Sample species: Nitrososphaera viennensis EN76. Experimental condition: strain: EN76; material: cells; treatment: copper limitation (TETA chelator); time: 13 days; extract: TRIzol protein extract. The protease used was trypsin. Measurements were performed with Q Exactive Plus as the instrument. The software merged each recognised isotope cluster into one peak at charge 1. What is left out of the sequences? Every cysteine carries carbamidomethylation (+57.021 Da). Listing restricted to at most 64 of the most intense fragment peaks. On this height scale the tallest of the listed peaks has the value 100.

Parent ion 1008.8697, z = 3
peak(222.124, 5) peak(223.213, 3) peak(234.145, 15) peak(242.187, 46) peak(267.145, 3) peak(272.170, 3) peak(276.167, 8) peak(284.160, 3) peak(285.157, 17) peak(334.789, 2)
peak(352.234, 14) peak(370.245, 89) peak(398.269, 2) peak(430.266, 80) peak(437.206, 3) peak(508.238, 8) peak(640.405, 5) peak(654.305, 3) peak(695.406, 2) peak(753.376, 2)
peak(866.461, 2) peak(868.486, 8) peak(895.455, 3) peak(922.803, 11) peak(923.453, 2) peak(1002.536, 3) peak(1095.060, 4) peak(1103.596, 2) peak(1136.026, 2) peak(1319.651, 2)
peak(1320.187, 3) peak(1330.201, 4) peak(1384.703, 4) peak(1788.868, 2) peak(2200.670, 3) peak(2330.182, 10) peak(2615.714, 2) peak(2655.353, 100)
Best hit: LKQPLDAAADVIMPDRGHLDNNPIPVSK [0.90]
Calculated mass: 3023.5862 Da; Precursor mass error: +0.3 ppm; Explained intensity: 78%; Cleavages seen: 8 of 27; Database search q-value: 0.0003; Protein: Putative iron-containing alcohol dehydrogenase (NVIE_027580, A0A060HPH1); Organism: Nitrososphaera viennensis; Measured neutral mass: 3023.587 Da
Labelled peaks: 234.145 = y2 +SK; 430.266 = y4 +PV; 640.405 = y6 +PI; 868.486 = y8 +NN; 895.455 = y16^2+; 2330.182 = y22; 2655.353 = y25 +PLD; 242.187 = b2 +LK; 370.245 = b3 +Q; 695.406 = b6 +PLD; 352.234 = b3-H2O; 284.160 = internal PVS